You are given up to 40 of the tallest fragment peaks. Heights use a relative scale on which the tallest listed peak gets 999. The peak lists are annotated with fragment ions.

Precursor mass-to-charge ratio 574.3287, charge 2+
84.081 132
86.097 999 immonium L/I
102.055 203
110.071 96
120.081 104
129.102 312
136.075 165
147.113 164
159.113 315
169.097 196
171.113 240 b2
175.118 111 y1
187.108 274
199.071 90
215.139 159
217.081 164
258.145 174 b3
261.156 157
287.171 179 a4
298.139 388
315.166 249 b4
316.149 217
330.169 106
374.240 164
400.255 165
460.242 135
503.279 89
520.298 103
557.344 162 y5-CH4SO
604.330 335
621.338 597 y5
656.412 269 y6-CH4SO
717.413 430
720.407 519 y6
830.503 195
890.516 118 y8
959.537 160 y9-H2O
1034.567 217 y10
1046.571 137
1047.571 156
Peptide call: IGSGLVTVM(ox)VR
Confidence in the match: 99%
Modified residues: oxidation on M9
Molecular formula: C49H90N14O15S
Error: -0.2 ppm
Neutral mass: 1146.643 Da
Order not shown by the fragments: T7-V10

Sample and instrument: Enzymatic digestion was performed using trypsin.